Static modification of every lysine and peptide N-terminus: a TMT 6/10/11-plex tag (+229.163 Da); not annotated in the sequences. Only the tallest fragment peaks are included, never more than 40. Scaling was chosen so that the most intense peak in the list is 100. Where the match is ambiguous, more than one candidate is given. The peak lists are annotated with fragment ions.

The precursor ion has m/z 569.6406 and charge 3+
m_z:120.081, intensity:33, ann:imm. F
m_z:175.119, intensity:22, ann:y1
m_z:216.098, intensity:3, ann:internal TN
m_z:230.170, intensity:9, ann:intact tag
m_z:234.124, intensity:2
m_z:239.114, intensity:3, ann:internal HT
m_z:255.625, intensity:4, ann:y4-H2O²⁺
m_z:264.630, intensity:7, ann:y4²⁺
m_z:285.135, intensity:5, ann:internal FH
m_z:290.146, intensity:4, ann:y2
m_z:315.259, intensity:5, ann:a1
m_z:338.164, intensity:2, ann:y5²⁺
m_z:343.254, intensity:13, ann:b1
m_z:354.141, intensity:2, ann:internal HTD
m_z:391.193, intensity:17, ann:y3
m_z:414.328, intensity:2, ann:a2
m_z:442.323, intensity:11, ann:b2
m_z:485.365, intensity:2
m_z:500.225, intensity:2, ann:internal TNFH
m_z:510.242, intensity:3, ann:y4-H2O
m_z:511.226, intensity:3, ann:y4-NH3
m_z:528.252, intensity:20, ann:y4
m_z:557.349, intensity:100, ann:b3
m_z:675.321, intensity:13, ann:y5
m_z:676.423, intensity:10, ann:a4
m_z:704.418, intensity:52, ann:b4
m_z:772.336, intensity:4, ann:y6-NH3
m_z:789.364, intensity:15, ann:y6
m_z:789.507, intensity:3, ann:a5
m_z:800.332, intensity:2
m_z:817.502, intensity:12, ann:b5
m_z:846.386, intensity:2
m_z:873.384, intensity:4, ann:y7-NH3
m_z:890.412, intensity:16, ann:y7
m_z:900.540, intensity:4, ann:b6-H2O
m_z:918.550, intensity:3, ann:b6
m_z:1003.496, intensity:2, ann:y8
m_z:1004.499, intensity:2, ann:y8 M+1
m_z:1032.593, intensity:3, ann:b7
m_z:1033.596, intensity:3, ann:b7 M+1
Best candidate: LVDFLTNFHTDR
Probability correct: 99%
Molecular formula: C75[13C]4H120N19[15N]O22 | Precursor mass error: +0.5 ppm | Cleavages seen: 11 of 11 | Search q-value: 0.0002 | Protein: Protein Mo25 (Mo25, P91891) | Residues: 302-313 | Order not shown by the fragments: none

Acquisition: The sample was sourced from Drosophila melanogaster. Sample conditions: run type: fraction series; strain: w1118; material: thorax (skeletal muscle), male; mixed conditions: age 1 week and 8 weeks; fraction: 14. The protease used was trypsin. The mass spectrometer used was Orbitrap Fusion, with HCD as the fragmentation method.